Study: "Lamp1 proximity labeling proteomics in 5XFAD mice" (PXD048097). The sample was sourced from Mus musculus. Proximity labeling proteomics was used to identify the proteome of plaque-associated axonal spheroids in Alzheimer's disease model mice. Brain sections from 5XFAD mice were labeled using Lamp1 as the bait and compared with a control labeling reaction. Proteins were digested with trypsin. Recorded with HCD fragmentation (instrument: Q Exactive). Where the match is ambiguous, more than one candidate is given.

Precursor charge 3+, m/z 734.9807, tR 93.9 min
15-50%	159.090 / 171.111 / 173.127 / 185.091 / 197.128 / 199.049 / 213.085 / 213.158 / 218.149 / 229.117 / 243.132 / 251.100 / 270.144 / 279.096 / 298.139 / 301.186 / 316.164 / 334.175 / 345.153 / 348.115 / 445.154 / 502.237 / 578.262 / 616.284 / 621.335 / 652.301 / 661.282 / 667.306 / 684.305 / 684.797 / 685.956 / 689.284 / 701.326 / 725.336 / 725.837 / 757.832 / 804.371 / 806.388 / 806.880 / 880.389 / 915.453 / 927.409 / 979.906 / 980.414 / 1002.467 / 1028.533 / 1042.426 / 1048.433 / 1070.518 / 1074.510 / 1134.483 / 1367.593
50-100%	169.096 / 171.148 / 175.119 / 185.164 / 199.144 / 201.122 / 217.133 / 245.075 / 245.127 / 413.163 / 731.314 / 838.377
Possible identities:
  FPAEDEFPDLSSHN(+0.98)NHM(+15.99)AK (0.80)
  FPAEDEFPDLSSHNN(+0.98)HM(+15.99)AK (0.15)
Protein: Creatine kinase B-type (Ckb, Q04447) | Residues: 14-32 | Organism: Mus musculus | Neutral mass: 2201.920 Da
Interpreted peaks (best match): 201.12: y2-NH3, 217.13: a2, 218.15: y2, 245.13: b2, 298.14: internal PAE, 301.19: y3-CH4SO, 316.16: b3, 413.16: internal PAED, 445.15: internal AEDE, 502.24: y4, 578.26: y10²⁺, 616.28: y5, 652.30: y12-CH4SO²⁺, 661.28: a6, 684.31: y12²⁺, 685.96: y18³⁺, 689.28: b6, 725.84: y13-CH4SO²⁺, 731.31: y6, 757.83: y13²⁺, 804.37: y7-CH4SO, 979.91: y17²⁺, 980.41: y17²⁺+i, 1042.43: y9, 1048.43: b9, 1367.59: y12